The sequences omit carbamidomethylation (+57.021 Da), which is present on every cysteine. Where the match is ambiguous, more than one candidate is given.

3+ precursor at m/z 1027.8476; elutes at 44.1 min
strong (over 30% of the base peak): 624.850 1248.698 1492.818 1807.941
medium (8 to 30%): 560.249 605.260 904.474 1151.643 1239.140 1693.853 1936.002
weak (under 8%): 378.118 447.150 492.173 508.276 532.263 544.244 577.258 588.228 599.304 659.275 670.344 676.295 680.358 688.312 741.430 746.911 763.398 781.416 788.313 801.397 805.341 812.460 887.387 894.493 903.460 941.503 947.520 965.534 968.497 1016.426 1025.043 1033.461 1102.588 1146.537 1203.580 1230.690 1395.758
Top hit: DFDNIAEVELGAPW(+31.99)PFPPLEATATLAHK
Est. probability: 90%
PTMs: dioxidation on W14
Elemental formula: C142H209N33O44
Calculated monoisotopic mass: 3080.5131 Da
Precursor error: +2.5 ppm
Cleavages seen: 14 of 27
Residues the ladder does not order: D1-N4, V8-E9, G11-A12, P13-W14, P18-L19, T22-K28
Peak annotations: 492.173 [b4+]; 508.276 [PPLEA internal]; 560.249 [PW(+31.99)PF internal]; 588.228 [b5-NH3+]; 605.260 [b5+]; 624.850 [y12++]; 659.275 [b6-NH3+]; 676.295 [b6+]; 741.430 [y7+]; 746.911 [y14++]; 788.313 [b7-NH3+]; 805.341 [b7+]; 812.460 [y8+]; 887.387 [b8-NH3+]; 904.474 [y16++]; 941.503 [y9+]; 968.497 [y18++]; 1016.426 [b9-NH3+]; 1025.043 [y19++]; 1033.461 [b9+]; 1146.537 [b10+]; 1151.643 [y11+]; 1230.690 [y12-H2O+]; 1239.140 [y23++]; 1248.698 [y12+]; 1395.758 [y13+]; 1492.818 [y14+]; 1693.853 [y15-NH3+]; 1807.941 [y16+]; 1936.002 [y18+]

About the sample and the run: Sampled organism(s): Arabidopsis thaliana. Sample details: strain: Col-0; time: 2.5 weeks growth; medium: soil, 16 hour photoperiod. The peptides come from proteins digested with trypsin. Acquisition was done on Q Exactive.